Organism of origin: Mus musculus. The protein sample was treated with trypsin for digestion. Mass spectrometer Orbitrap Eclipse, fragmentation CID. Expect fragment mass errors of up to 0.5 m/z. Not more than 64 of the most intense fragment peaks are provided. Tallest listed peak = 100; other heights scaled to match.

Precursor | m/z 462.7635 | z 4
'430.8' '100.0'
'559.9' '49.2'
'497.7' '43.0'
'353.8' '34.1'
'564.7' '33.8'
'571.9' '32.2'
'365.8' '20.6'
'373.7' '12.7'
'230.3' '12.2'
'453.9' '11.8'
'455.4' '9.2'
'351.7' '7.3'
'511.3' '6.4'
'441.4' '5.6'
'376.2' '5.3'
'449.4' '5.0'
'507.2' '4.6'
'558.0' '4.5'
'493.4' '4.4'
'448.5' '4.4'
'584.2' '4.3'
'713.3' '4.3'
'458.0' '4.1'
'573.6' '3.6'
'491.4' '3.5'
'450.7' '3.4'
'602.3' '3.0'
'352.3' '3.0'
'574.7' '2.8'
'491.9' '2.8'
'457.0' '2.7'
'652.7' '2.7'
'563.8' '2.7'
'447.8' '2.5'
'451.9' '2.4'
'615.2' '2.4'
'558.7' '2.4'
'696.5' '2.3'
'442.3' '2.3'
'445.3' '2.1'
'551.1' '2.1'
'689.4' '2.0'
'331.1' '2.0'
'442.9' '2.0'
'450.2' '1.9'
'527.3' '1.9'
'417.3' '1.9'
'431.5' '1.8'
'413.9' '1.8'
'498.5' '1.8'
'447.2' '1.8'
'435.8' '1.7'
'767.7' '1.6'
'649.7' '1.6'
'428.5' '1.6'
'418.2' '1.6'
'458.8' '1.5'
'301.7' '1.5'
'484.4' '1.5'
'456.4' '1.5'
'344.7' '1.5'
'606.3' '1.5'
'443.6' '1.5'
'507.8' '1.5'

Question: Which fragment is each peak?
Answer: 376.2 = y1, 353.8 = y4^2, 511.3 = y7^2, 559.9 = y8^2, 373.7 = y8^3, 696.5 = y11^2, 365.8 = b5^2, 571.9 = b9^2

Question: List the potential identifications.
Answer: (tmt)-RASGEPSVESSRK(tmt) (confidence 99%)

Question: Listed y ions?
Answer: y1, y4, y7, y8 and y11.

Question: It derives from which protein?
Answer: Dihydropyrimidinase-related protein 2 (Dpysl2, A0AAQ4VMY7), residues 84 to 96.